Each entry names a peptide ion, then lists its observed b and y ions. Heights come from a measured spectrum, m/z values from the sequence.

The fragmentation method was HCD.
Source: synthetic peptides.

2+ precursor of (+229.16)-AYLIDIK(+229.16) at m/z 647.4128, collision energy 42
301.207 59 b1
376.276 41 y1
464.271 62 b2
489.360 100 y2
577.355 48 b3
604.387 25 y3
690.439 15 b4
717.471 15 y4
805.466 61 b5
830.555 9 y5
918.550 10 b6
993.618 6 y6

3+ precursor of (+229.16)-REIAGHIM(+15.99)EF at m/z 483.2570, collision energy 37
166.086 6 y1
258.161 1 b2^2
378.732 11 b5^2
447.261 100 b6^2
503.803 9 b7^2
577.321 2 b8^2
699.435 1 b4
756.457 11 b5
893.515 4 b6

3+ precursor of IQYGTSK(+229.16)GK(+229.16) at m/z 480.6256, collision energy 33
242.150 15 b2
376.276 4 y1
395.781 5 y3^2
433.297 6 y2
439.297 10 y4^2
489.821 4 y5^2
518.332 30 y6^2
599.863 100 y7^2
663.893 5 y8^2

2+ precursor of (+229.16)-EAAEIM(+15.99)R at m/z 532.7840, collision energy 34
175.119 5 y1
359.213 2 b1
430.250 1 b2
435.238 1 y3
501.287 100 b3
630.330 7 b4
743.414 3 b5

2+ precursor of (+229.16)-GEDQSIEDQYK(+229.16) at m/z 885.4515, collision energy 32
287.192 7 b1
376.276 35 y1
416.234 17 b2
531.261 100 b3
539.339 22 y2
659.320 18 b4
667.398 71 y3
746.352 21 b5
782.425 22 y4
859.436 16 b6
911.467 20 y5
988.478 18 b7
1024.551 9 y6
1103.505 63 b8
1111.583 13 y7
1231.564 14 b9
1239.642 24 y8
1354.669 6 y9
1394.627 9 b10
1483.711 2 y10

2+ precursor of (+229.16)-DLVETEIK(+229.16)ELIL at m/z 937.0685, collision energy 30
345.197 11 b1
458.281 9 b2
557.350 11 b3
686.392 8 b4
693.916 13 b8^2
758.437 36 b9^2
787.440 3 b5
814.979 77 b10^2
844.570 5 y5
871.521 100 b11^2
916.482 6 b6
957.655 4 y6
1029.567 4 b7
1086.697 2 y7
1187.745 7 y8
1316.787 7 y9
1415.856 3 y10
1528.940 3 y11